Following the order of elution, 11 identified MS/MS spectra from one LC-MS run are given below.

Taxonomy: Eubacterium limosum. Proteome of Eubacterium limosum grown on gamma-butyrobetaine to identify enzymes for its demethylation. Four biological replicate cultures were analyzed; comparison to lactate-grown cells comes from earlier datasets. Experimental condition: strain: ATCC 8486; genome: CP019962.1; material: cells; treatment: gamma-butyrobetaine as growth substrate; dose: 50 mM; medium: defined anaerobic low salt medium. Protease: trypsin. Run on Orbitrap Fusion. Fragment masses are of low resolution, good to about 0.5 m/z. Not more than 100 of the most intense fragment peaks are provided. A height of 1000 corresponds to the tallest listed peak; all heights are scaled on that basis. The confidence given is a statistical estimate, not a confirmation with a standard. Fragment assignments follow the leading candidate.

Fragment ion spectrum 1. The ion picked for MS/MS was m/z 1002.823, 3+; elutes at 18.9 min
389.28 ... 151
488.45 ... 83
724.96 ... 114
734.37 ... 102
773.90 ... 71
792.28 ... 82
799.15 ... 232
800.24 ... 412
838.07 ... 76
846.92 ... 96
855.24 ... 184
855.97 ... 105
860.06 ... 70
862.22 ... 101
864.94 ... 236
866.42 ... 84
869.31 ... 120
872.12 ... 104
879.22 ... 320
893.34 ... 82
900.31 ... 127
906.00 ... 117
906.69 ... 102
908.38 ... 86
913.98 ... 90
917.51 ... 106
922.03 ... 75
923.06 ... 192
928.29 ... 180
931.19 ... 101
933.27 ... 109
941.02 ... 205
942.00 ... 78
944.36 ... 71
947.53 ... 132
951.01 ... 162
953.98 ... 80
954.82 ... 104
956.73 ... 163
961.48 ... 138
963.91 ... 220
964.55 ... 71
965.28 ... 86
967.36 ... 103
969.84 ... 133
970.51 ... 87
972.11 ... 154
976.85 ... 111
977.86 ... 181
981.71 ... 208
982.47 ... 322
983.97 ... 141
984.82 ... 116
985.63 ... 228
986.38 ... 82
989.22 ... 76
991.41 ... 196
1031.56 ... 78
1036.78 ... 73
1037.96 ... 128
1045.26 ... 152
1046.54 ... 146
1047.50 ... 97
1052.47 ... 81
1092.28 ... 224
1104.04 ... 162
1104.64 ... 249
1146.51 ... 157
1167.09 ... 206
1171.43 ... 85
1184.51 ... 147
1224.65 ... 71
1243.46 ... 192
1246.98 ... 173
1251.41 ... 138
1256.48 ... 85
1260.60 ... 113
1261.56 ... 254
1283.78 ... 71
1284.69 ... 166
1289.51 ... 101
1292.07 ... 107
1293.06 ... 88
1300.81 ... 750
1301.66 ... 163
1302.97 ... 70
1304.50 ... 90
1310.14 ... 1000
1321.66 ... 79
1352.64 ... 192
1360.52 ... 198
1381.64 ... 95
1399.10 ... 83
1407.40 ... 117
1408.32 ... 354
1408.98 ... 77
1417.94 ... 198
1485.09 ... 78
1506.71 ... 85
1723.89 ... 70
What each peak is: y3 (389.28), b7 (800.24), y15(2+) (862.22), b8-H2O (879.22), y8-NH3 (900.31), y8 (917.51), b16-H2O(2+) (922.03), b16(2+) (931.19), b17(2+) (981.71), a9 (982.47), y9 or b18(2+) (1045.26), y19(2+) (1104.04), y10 (1146.51), b21(2+) (1224.65), y11-H2O (1243.46), y11 (1261.56), b23-H2O(2+) (1300.81), y23(2+) (1304.50), y12 (1408.32), y15 (1723.89)
Interpretation: RQDEIGTPIC(cam)ITVDFDTQEDNAVTLR
Confidence in the match: confident
Molecular formula: C126H204N36O47S | Bond coverage: 10 of 25

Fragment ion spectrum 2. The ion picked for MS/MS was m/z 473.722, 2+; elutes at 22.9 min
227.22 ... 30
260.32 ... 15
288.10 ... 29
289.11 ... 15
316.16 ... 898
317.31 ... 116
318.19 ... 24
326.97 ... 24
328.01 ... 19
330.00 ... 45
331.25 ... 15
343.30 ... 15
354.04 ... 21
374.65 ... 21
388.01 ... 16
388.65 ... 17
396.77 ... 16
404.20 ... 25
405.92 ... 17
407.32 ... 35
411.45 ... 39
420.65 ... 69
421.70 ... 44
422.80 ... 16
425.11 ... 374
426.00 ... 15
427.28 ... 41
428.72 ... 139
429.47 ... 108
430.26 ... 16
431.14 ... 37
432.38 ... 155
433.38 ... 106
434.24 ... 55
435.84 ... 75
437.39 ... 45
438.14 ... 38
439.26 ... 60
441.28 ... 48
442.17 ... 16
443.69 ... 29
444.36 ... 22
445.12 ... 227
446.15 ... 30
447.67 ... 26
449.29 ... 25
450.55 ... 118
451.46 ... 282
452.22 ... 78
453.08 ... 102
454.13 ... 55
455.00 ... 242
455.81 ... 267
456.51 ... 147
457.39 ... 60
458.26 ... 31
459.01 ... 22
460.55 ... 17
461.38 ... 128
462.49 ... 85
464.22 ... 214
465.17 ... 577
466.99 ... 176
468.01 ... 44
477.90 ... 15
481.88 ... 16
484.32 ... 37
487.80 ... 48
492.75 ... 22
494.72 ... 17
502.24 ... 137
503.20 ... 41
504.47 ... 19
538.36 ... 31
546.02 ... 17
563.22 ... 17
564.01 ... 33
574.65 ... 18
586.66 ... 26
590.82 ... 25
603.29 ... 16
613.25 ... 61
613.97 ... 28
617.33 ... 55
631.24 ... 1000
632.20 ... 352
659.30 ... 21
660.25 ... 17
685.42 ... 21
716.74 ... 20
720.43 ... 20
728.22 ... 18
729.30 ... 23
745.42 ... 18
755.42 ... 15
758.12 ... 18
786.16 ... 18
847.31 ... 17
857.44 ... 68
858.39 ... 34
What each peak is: y3 (316.16), b3 (330.00), b4 (431.14), y4 (445.12), y4 iso1 (446.15), precursor-H2O(2+) (465.17), b5 (502.24), b5 iso1 (503.20), b6-H2O (613.25), y6 (617.33), b6 (631.24), b6 iso1 (632.20), b8 (857.44), b8 iso1 (858.39)
Interpretation: TEVTAEPEA
Confidence in the match: confident
Molecular formula: C39H63N9O18 | Bond coverage: 5 of 8

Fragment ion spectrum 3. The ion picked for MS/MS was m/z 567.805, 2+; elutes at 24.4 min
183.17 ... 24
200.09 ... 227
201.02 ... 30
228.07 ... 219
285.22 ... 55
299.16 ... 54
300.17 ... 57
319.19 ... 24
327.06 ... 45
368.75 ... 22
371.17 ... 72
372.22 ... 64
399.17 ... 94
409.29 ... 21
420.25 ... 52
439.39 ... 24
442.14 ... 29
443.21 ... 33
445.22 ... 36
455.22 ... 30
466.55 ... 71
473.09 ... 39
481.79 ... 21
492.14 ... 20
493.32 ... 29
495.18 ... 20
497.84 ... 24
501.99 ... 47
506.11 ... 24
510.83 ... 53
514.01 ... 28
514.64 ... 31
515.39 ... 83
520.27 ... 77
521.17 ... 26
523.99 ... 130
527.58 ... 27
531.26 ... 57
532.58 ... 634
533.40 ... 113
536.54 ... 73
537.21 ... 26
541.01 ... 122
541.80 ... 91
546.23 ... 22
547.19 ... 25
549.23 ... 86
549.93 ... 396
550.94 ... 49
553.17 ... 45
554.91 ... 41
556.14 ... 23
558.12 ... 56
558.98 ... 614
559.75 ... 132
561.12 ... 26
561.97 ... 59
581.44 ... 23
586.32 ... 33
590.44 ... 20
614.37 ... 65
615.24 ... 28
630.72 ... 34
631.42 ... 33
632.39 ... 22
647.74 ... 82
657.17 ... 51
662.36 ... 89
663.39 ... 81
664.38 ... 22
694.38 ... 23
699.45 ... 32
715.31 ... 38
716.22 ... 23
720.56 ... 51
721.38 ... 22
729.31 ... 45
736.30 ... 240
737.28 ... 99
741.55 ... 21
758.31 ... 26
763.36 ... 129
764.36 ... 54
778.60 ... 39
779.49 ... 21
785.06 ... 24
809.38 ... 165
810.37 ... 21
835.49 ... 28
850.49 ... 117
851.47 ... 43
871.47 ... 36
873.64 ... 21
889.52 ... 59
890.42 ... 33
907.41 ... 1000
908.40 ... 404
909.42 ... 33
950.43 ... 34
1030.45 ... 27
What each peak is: a2 or y2-H2O (200.09), b2 (228.07), y3 (319.19), y4 (420.25), b5-H2O (455.22), b5 (473.09), y5-H2O (531.26), y5 (549.23), precursor-H2O(2+) (558.98), b6 (586.32), y6 (662.36), b7 (715.31), b7 iso1 (716.22), y7 (763.36), y7 iso1 (764.36), y8 (850.49), y8 iso1 (851.47), y9 (907.41), y9 iso1 (908.40)
Interpretation: NLGSTLETTAK
Confidence in the match: confident
Molecular formula: C47H83N13O19 | Bond coverage: 7 of 10

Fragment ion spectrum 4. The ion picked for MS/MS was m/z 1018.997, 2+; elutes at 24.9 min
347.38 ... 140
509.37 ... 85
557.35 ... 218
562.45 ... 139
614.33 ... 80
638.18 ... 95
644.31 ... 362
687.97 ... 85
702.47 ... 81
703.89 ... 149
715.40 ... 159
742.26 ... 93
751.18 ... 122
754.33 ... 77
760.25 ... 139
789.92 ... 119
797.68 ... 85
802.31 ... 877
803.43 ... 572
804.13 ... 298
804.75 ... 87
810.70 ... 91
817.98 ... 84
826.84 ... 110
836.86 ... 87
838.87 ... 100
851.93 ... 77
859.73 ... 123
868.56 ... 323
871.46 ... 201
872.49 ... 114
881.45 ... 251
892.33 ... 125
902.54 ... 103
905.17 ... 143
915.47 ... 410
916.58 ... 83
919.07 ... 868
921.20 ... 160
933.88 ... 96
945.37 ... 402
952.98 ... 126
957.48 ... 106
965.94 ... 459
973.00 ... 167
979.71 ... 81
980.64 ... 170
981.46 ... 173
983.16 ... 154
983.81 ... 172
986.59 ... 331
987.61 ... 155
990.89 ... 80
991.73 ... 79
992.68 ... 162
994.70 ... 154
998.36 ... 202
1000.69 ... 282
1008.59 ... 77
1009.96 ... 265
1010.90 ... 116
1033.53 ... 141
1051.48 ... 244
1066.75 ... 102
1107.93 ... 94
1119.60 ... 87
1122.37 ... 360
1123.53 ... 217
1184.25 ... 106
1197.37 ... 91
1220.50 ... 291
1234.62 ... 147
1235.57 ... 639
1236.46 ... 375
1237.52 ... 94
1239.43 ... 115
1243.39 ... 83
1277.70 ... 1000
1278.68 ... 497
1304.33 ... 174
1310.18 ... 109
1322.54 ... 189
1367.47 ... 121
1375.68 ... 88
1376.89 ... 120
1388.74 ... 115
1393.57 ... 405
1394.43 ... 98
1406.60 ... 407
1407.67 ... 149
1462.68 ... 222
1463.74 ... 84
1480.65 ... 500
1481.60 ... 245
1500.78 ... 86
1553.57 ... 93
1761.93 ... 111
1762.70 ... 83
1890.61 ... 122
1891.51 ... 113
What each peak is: y3 (347.38), y5 (557.35), y11(2+) (562.45), y6 (644.31), y14(2+) (703.89), y7 (715.40), b7-H2O (742.26), b7 (760.25), y8 (802.31), y8 iso1 (803.43), y16(2+) (804.13), y17(2+) (868.56), y9 (915.47), y9 iso1 (916.58), y18(2+) (919.07), y10 (986.59), y10 iso1 (987.61), precursor-H2O(2+) (1009.96), b10 (1051.48), b11 (1122.37), y12 (1220.50), b12 (1235.57), b12 iso1 (1236.46), y13 (1277.70), y13 iso1 (1278.68), b13 (1322.54), b14-H2O (1375.68), y14-H2O (1388.74), b14 (1393.57), b14 iso1 (1394.43), y14 (1406.60), y14 iso1 (1407.67), b15-H2O (1462.68), b15-H2O iso1 (1463.74), b15 (1480.65), b15 iso1 (1481.60), b18 (1761.93)
Interpretation: AETEAEEGPHAISASPLAEK
Confidence in the match: confident
Molecular formula: C86H137N23O34 | Bond coverage: 15 of 19

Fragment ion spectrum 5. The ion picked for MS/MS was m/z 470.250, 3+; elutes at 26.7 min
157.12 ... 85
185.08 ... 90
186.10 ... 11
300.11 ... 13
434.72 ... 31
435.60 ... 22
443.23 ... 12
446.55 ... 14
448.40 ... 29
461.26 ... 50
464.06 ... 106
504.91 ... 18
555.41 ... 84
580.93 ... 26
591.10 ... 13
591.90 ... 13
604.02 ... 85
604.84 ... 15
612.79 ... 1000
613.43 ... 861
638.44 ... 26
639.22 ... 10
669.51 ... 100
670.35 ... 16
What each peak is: a2 (157.12), b2 (185.08), y7(2+) (448.40), y9(2+) (555.41), y10-H2O(2+) (604.02), y10(2+) (612.79), y11(2+) (669.51)
Interpretation: ALDTLVEDYNKK
Confidence in the match: confident
Molecular formula: C62H101N15O22 | Bond coverage: 4 of 11

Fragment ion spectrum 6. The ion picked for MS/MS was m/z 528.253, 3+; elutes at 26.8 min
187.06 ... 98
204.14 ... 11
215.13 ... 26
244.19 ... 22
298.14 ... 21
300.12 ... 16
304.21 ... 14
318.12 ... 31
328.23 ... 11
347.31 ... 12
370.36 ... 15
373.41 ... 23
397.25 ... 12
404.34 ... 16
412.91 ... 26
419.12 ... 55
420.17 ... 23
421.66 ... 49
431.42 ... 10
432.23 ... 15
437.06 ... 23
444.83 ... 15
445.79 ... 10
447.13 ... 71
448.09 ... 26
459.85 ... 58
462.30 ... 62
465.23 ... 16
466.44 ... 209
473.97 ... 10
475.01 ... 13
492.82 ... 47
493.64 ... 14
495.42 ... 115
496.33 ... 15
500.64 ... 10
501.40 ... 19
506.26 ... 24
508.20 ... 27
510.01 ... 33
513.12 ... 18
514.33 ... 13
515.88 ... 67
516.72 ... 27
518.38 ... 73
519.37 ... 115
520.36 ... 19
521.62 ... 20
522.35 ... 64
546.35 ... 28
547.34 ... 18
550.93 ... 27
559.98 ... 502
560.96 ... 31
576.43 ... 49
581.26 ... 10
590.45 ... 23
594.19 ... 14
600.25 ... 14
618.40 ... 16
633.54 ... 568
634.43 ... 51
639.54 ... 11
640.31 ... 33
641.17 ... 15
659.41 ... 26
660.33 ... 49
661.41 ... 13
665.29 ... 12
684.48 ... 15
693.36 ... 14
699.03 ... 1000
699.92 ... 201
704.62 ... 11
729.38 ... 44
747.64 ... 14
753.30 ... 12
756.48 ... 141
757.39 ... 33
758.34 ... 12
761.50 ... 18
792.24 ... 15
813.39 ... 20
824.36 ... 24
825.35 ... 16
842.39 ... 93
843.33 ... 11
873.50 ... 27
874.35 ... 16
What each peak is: b2 (187.06), b3 (318.12), b4-H2O (447.13), b4-H2O iso1 (448.09), y9(2+) (459.85), y13(3+) (466.44), y10(2+) (495.42), y5 (519.37), y5 iso1 (520.36), y11(2+) (559.98), b11(2+) (590.45), y12(2+) (633.54), y13(2+) (699.03), y14(2+) (756.48)
Interpretation: ADMFEAGDKVDISGK
Confidence in the match: confident
Molecular formula: C67H107N17O25S | Bond coverage: 8 of 14

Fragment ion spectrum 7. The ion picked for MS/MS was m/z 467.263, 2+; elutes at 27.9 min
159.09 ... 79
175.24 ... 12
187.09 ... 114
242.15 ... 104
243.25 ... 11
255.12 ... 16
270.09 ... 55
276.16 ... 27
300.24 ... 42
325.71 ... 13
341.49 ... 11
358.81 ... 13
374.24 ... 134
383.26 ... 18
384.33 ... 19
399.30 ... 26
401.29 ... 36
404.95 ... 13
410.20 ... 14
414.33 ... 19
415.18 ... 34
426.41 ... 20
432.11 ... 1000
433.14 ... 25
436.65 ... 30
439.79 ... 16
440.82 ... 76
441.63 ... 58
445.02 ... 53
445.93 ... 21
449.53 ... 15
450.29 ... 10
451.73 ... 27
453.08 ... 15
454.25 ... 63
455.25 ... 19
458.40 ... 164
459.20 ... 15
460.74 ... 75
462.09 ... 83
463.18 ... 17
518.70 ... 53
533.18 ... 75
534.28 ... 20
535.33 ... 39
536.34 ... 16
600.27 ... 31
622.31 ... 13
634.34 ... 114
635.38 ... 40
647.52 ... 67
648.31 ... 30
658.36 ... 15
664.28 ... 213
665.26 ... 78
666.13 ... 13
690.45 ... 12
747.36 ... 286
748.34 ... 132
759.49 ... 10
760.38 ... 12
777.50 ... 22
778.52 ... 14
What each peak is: b2 (187.09), y2 (276.16), b3 (300.24), y6(2+) (374.24), b4 (401.29), b5-H2O (454.25), b5-H2O iso1 (455.25), precursor-H2O(2+) (458.40), y3 (462.09), y3 iso1 (463.18), y4 (533.18), y4 iso1 (534.28), y5 (634.34), y5 iso1 (635.38), y6 (747.36), y6 iso1 (748.34)
Interpretation: SVITAWTR
Confidence in the match: confident
Molecular formula: C42H68N12O12 | Bond coverage: 5 of 7

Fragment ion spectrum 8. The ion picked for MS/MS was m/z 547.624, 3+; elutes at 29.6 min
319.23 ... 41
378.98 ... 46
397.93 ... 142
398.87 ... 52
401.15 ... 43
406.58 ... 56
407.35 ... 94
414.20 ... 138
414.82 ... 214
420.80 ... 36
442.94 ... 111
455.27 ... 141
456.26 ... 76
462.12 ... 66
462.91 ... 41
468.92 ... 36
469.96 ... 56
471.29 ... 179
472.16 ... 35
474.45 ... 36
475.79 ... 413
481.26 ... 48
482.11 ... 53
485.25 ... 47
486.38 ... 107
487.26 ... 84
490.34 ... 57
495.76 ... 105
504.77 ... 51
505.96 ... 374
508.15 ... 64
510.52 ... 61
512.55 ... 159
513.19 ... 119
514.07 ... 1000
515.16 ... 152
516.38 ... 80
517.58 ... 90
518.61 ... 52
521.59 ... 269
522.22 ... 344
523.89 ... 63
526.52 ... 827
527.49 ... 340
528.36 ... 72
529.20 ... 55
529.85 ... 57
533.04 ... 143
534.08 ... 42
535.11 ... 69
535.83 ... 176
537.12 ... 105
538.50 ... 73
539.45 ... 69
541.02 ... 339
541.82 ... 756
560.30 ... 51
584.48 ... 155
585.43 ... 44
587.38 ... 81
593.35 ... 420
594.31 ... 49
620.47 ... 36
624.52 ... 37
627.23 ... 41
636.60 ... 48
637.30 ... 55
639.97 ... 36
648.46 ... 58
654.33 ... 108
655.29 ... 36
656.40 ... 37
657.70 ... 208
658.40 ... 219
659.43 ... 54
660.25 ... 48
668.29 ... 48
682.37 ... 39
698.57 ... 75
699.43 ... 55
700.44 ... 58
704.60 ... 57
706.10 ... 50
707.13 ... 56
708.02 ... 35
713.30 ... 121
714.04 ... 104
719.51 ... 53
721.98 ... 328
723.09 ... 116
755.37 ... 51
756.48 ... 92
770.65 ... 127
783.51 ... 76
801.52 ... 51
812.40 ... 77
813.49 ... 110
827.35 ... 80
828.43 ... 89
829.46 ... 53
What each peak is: y8(2+) (471.29), y13(3+) (514.07), y5 (526.52), y5 iso1 (527.49), precursor-H2O(3+) (541.82), y10(2+) (584.48), b5 (587.38), y6 (654.33), y6 iso1 (655.29), b6 (700.44), y12(2+) (721.98), y13(2+) (770.65), b7 (801.52)
Interpretation: TPQFILTWQGQHGK
Confidence in the match: confident
Molecular formula: C76H113N21O20 | Bond coverage: 8 of 13

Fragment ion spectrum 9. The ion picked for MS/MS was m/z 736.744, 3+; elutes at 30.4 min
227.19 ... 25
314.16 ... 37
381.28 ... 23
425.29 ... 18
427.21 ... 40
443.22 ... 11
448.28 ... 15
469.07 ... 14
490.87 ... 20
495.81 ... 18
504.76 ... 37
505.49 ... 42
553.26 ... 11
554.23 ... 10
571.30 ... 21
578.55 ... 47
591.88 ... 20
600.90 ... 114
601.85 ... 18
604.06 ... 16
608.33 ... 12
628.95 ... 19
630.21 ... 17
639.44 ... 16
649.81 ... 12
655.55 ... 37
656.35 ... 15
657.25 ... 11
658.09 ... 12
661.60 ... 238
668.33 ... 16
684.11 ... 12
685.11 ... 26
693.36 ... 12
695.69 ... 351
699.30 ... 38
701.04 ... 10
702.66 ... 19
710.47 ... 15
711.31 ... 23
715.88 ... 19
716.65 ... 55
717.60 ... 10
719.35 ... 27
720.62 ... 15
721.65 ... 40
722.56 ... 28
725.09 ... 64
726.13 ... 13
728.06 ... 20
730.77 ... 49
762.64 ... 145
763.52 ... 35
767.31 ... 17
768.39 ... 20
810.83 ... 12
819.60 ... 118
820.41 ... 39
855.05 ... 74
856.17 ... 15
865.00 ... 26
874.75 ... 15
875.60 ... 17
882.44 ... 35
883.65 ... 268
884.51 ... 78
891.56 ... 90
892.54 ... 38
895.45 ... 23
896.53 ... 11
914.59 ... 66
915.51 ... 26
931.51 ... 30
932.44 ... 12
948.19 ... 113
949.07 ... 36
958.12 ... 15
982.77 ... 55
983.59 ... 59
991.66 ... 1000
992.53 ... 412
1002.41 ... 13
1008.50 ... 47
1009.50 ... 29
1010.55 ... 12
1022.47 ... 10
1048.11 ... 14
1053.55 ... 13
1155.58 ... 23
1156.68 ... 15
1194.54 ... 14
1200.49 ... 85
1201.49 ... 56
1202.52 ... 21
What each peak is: b2 (227.19), b3 (314.16), b6 (571.30), y10(2+) (578.55), y19(3+) (661.60), y14(2+) (762.64), y15(2+) (819.60), y17(2+) (883.65), y18(2+) (948.19), y19(2+) (991.66), y10 (1155.58), y10 iso1 (1156.68)
Interpretation: IISEGANGPLTPEADEILIKK
Confidence in the match: probable
Molecular formula: C98H166N24O33 | Bond coverage: 6 of 20

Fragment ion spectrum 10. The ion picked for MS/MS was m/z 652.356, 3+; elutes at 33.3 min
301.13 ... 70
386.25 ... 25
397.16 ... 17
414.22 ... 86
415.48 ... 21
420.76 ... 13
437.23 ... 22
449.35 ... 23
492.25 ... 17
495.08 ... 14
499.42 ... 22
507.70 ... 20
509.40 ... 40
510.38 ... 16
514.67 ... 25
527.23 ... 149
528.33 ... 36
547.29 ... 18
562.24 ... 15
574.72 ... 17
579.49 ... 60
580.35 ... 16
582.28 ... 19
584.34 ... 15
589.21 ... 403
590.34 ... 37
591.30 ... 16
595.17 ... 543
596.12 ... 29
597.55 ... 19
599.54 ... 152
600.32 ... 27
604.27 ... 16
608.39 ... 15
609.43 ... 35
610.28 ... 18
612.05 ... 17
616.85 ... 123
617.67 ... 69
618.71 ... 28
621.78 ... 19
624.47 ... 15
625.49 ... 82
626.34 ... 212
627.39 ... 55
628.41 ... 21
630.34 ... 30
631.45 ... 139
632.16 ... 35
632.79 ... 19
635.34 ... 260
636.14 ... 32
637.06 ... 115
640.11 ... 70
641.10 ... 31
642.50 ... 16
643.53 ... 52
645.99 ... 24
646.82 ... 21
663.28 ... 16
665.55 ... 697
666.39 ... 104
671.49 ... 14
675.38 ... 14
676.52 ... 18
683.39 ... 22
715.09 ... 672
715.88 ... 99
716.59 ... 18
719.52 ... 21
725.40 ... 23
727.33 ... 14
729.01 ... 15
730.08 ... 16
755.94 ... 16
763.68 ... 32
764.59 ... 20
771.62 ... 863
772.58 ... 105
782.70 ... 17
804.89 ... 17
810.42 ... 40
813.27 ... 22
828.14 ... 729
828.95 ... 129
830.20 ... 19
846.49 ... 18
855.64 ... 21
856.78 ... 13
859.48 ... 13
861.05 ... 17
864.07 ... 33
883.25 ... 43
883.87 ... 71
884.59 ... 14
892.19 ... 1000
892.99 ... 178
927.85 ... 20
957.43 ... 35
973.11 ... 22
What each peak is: b3 (301.13), b4 (414.22), b5 (527.23), b5 iso1 (528.33), y16(3+) (595.17), b6 (626.34), b6 iso1 (627.39), y11(2+) (637.06), y12(2+) (665.55), b7 (683.39), y13(2+) (715.09), y6 (725.40), y14(2+) (771.62), y15(2+) (828.14), y16(2+) (892.19)
Interpretation: TAQILVGDFLGDKYSLSK
Confidence in the match: confident
Molecular formula: C89H143N21O28 | Bond coverage: 7 of 17

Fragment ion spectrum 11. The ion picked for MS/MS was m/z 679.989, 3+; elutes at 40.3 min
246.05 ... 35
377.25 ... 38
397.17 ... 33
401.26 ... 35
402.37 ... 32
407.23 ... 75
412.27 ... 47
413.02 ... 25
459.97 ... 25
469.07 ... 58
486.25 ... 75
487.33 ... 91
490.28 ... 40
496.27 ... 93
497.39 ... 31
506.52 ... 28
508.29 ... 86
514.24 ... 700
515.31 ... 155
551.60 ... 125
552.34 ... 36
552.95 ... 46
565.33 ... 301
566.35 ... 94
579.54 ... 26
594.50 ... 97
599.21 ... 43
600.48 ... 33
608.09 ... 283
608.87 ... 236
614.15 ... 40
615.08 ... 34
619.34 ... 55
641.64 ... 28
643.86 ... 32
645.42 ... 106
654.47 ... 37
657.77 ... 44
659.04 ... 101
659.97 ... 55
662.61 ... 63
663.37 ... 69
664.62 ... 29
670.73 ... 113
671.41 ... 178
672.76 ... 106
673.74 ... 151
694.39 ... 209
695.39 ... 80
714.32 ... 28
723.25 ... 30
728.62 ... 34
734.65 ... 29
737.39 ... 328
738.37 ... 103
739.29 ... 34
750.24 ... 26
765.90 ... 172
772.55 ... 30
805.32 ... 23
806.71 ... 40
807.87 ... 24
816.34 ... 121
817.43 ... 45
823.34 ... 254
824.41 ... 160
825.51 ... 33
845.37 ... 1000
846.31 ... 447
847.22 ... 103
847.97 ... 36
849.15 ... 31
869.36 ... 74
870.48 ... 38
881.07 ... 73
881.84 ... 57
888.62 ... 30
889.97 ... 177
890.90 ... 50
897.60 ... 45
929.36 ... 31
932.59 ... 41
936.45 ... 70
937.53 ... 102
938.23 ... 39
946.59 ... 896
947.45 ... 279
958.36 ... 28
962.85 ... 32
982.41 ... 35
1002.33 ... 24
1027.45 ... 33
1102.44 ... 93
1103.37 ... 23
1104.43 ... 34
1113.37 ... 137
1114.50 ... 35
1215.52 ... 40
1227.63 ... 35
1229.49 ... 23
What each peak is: y3 (407.23), b8(2+) (487.33), y4-H2O (490.28), y4 (508.29), b9(2+) (551.60), y5 (565.33), y5 iso1 (566.35), b10(2+) or b5-H2O (608.09), y11(2+) (671.41), b11(2+) (672.76), y6 (694.39), y6 iso1 (695.39), b12(2+) (737.39), b13(2+) (765.90), b14(2+) or a7 (816.34), y7 (823.34), y7 iso1 (824.41), b15(2+) (889.97), y15(2+) (897.60), y8 (936.45), b16-H2O(2+) (937.53), b16(2+) (946.59), b9 (1102.44), b9 iso1 (1103.37), b10 (1215.52)
Interpretation: DELMHAFEELEEGTFIK
Confidence in the match: confident
Molecular formula: C91H136N20O31S | Bond coverage: 11 of 16